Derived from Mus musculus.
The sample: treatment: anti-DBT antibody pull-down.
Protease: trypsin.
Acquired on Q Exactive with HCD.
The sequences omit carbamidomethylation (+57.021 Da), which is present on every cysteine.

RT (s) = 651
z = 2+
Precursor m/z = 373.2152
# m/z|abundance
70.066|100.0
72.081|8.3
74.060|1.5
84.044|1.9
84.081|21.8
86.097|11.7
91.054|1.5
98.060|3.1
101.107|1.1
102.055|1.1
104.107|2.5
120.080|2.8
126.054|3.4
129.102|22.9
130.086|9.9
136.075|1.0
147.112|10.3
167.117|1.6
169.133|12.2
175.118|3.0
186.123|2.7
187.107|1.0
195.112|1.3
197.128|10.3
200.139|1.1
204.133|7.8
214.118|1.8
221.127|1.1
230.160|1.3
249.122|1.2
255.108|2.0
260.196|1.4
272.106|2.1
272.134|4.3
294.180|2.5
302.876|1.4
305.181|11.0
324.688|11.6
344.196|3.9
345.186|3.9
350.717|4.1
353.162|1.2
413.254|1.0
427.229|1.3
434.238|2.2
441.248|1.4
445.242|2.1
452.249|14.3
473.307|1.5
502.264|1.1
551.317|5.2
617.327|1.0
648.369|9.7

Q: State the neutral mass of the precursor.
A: 744.416 Da. Working: subtract the proton mass 1.00728 from the m/z, then multiply by 2.

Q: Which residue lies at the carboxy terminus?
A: Lysine [K].

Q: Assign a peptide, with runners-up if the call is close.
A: {"PPVFTGK": 0.99}

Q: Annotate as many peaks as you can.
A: {"70.07": "immonium P", "72.08": "immonium V", "74.06": "immonium T", "84.08": "immonium K-17", "101.11": "immonium K", "120.08": "immonium F", "129.10": "y1-18", "130.09": "y1-17", "147.11": "y1", "167.12": "a2", "169.13": "int(PV-28)", "186.12": "y2-18", "187.11": "y2-17", "195.11": "b2", "197.13": "int(PV)", "204.13": "y2", "221.13": "int(FT-28)", "249.12": "int(FT)", "294.18": "b3", "305.18": "y3", "324.69": "y6^2+", "344.20": "int(PVF)", "413.25": "a4", "434.24": "y4-18", "441.25": "b4", "445.24": "int(PVFT)", "452.25": "y4", "502.26": "int(PVFTG)", "551.32": "y5", "648.37": "y6"}

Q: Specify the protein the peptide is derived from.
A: Lipoamide acyltransferase component of branched-chain alpha-keto acid dehydrogenase complex, mitochondrial (Dbt, P53395), residues 244 to 250.

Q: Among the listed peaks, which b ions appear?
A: b2, b3 and b4.